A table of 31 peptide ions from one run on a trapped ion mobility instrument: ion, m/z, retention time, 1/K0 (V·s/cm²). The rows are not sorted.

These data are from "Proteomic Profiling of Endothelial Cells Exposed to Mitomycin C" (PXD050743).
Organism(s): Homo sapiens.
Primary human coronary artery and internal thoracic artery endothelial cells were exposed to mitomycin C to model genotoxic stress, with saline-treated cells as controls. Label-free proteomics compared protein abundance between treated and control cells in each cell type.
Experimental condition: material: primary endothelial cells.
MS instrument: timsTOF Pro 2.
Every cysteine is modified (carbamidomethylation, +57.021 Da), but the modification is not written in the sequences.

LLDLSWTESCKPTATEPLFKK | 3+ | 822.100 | 45.3 min | 1.068
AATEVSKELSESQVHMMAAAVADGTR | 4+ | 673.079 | 37.3 min | 0.945
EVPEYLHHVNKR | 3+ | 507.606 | 9.8 min | 0.786
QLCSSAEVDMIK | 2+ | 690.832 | 24.1 min | 1.010
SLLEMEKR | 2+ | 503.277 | 15.8 min | 0.867
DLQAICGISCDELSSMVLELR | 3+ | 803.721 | 61.1 min | 1.017
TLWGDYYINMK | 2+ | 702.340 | 45.7 min | 1.012
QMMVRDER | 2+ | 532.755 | 7.6 min | 0.888
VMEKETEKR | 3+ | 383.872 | 5.0 min | 0.715
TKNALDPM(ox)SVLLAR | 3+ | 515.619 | 33.4 min | 0.751
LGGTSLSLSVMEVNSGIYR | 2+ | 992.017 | 51.3 min | 1.181
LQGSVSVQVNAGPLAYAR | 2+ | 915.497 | 38.0 min | 1.111
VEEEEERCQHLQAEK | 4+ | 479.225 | 7.1 min | 0.806
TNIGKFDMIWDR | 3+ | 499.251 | 40.6 min | 0.786
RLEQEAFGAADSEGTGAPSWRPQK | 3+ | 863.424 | 23.9 min | 1.086
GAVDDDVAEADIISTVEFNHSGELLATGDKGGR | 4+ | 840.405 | 51.6 min | 1.056
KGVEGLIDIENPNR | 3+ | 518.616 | 30.7 min | 0.831
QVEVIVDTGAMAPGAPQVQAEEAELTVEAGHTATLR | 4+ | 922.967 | 52.4 min | 1.158
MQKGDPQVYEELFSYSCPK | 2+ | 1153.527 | 42.0 min | 1.217
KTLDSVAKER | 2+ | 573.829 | 6.9 min | 0.910
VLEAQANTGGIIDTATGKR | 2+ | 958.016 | 25.0 min | 1.194
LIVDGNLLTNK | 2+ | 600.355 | 35.1 min | 0.920
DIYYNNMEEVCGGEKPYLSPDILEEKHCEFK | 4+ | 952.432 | 43.1 min | 1.051
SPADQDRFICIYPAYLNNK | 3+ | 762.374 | 43.2 min | 0.900
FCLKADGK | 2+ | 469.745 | 11.1 min | 0.827
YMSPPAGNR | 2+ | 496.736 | 9.4 min | 0.839
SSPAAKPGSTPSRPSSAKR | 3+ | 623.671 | 5.8 min | 0.870
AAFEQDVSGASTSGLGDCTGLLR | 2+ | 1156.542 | 39.9 min | 1.232
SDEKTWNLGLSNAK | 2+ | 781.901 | 24.1 min | 1.039
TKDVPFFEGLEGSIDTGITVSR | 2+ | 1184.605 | 54.4 min | 1.275
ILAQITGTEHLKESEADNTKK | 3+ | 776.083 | 16.8 min | 1.014